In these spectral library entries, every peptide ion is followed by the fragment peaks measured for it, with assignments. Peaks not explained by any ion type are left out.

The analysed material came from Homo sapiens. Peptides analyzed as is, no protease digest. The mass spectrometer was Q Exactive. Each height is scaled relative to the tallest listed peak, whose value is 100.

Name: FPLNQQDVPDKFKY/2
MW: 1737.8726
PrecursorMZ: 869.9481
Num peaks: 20
120.0786 33 immonium F
136.0728 12 immonium Y
217.1318 20 a2
245.1272 27 b2
276.1698 18 internal KF
310.1754 32 y2
325.1844 12 internal PLN
341.1824 27 internal PDK
488.2516 31 internal PDKF
585.3376 22 y4
616.3449 37 internal PDKFK
779.4126 29 b13²⁺
796.4159 34 y13²⁺
797.4200 100 y6
843.4075 40 b7
861.4134 19 precursor-NH3²⁺
925.4469 22 b8-NH3
942.4679 46 b8
1381.6659 36 y11
1429.7267 20 b12
Confidence: very high, 99%

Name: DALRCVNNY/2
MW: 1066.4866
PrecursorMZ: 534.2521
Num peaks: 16
136.0759 100 immonium Y
159.0762 29 a2
182.0809 33 y1
187.0716 18 b2
279.0969 8 y2-NH3
456.2575 12 b4
559.2617 9 b5
630.3403 20 a6
658.3356 32 b6
768.3577 8 y6
772.3796 76 b7
858.4244 18 a8
864.3983 17 y7-NH3
869.3953 13 b8-NH3
881.4268 10 y7
886.4185 44 b8
Confidence: very high, 99%

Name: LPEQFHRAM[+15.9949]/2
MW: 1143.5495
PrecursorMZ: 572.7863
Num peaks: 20
120.0811 3 immonium F
166.0536 3 y1
183.1491 4 a2
211.1450 7 b2
329.1917 2 y3-CH4SO
340.1885 3 b3
355.1618 9 internal PEQ
393.1907 10 y3
458.7081 5 y7-H2O²⁺
507.2351 4 y8-H2O²⁺
507.7313 6 y8-NH3²⁺
530.2515 14 y4
540.7867 5 precursor-CH4SO²⁺
677.3198 19 y5
741.3790 5 y6-CH4SO
805.3745 16 y6
916.4011 3 y7-H2O
934.4127 26 y7
1031.4602 100 y8
1144.5646 57 precursor
Confidence: very high, 99%

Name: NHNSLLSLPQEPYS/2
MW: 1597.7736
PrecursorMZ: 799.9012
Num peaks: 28
136.0756 18 immonium Y
226.1183 25 internal PQ
233.1281 45 internal PY-CO
252.1091 18 b2
258.1086 5 internal QE
261.1231 42 internal PY
269.1133 25 y2
348.1545 17 y3-H2O
355.1608 81 internal PQE
366.1661 92 y3
452.2161 12 internal PQEP
453.1835 14 b4
468.2490 6 internal LPQE
495.2100 16 y4
548.2594 21 b5-H2O
566.2706 24 b5
679.3511 61 b6
703.2957 8 y6-NH3
720.3197 71 y6
748.3717 41 b7-H2O
749.3652 15 b7-NH3
766.3831 40 b7
851.4736 17 a8
861.4580 100 b8-H2O
879.4696 88 b8
1104.5808 17 b10
1216.6050 12 b11-NH3
1233.6335 38 b11
Confidence: very high, 98%

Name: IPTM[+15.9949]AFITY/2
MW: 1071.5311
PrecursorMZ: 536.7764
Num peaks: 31
136.0757 55 immonium Y
182.0811 97 y1
183.1491 3 a2
211.1446 4 b2
215.1393 4 internal IT
265.1182 10 y2-H2O
283.1284 55 y2
320.1266 3 internal TM[+15.9949]A
328.1313 7 internal PTM[+15.9949]-H2O
346.1428 17 internal PTM[+15.9949]
366.1468 5 internal M[+15.9949]AF
378.2042 3 y3-H2O
417.1802 28 internal PTM[+15.9949]A
459.2265 9 b4
466.2673 3 b5-CH4SO
467.1955 3 internal TM[+15.9949]AF
479.2320 7 internal M[+15.9949]AFI
502.2693 11 a5
530.2642 33 b5
564.2474 59 internal PTM[+15.9949]AF
613.3345 22 b6-CH4SO
649.3373 41 a6
659.3231 13 b6-H2O
677.3323 100 b6
726.4189 8 b7-CH4SO
762.4229 29 a7
772.4000 3 b7-H2O
790.4167 37 b7
873.4543 17 b8-H2O
891.4626 3 b8
941.4458 9 y8-H2O
Confidence: very high, 99%

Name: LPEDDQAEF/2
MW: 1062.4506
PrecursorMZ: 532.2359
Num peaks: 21
166.0863 100 y1
183.1494 6 a2
211.1443 6 b2
277.1185 47 y2-H2O
342.1294 22 internal PED
430.1603 11 internal DDQA
455.2151 7 b4
457.1569 43 internal PEDD
570.2405 29 b5
585.2150 27 internal PEDDQ
656.2490 23 internal PEDDQA
670.3049 12 a6
680.2920 7 b6-H2O
681.2739 9 b6-NH3
698.3002 55 b6
741.3439 26 a7
751.3245 8 b7-H2O
752.3120 11 b7-NH3
769.3353 41 b7
870.3807 7 a8
898.3810 16 b8
Confidence: very high, 99%